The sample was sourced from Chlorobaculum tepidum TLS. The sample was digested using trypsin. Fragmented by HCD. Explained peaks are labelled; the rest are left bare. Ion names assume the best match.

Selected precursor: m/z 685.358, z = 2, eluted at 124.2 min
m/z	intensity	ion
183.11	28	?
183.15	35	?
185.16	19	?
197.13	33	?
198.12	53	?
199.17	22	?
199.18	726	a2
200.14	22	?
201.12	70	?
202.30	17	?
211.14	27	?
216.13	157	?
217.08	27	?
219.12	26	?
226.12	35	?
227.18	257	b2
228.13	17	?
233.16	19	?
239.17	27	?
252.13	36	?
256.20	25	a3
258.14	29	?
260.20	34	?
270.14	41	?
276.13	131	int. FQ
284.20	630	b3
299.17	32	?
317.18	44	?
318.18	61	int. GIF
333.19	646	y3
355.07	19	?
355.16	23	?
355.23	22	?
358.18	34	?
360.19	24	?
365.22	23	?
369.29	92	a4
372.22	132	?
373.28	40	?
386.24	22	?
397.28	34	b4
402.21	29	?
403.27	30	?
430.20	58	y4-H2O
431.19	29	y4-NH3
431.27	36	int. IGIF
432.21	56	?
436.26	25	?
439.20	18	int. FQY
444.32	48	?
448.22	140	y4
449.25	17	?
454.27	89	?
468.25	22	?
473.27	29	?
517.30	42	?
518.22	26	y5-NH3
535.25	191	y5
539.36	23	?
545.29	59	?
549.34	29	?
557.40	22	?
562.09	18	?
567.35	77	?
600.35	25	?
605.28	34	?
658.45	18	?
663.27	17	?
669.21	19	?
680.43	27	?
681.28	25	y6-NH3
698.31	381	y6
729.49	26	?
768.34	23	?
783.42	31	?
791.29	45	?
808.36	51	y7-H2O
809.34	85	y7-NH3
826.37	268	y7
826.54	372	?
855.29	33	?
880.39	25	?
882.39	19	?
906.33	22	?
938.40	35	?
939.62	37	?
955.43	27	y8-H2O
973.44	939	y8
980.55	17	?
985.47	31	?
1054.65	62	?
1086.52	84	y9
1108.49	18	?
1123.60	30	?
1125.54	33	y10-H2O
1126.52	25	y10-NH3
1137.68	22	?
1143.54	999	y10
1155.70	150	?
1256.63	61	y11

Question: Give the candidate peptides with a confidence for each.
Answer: IIGIFQYSN[Deamidated]GTR
Confidence: 99%

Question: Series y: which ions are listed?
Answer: y3, y4, y5, y6, y7, y8, y9, y10 and y11.

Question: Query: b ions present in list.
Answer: b2, b3 and b4.